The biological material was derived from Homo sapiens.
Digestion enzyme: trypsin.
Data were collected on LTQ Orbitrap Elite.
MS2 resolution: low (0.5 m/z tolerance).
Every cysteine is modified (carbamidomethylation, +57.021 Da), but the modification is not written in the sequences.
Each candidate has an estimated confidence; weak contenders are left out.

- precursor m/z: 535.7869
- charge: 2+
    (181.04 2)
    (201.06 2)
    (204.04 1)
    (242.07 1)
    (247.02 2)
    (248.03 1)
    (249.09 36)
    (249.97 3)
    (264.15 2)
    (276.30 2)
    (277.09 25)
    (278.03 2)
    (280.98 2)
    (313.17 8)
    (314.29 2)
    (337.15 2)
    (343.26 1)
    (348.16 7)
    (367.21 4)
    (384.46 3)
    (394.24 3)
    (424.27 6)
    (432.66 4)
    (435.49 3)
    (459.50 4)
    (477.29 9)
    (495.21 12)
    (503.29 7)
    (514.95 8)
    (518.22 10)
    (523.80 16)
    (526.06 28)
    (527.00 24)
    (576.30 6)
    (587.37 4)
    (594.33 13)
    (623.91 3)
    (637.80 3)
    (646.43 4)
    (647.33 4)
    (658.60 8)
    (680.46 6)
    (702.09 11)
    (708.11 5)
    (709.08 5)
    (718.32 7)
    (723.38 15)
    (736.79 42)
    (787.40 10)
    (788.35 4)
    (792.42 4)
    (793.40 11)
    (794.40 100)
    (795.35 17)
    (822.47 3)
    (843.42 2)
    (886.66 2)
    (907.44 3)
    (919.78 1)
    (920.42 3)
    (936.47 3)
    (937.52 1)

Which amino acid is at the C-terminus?
Lysine, symbol K.

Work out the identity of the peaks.
337.15 = y3, 424.27 = y4, 495.21 = y5, 594.33 = y6, 723.38 = y7, 794.40 = y8, 907.44 = y9, 277.09 = b2, 348.16 = b3, 647.33 = b6, 920.42 = b9, 249.09 = a2, 477.29 = b4 or y5-H2O, 795.35 = y8 isotope

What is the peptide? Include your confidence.
1. YLAEVASGEK[+4.0251] (99%)

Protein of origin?
14-3-3 protein eta (YWHAH, Q04917), residues 133 to 142.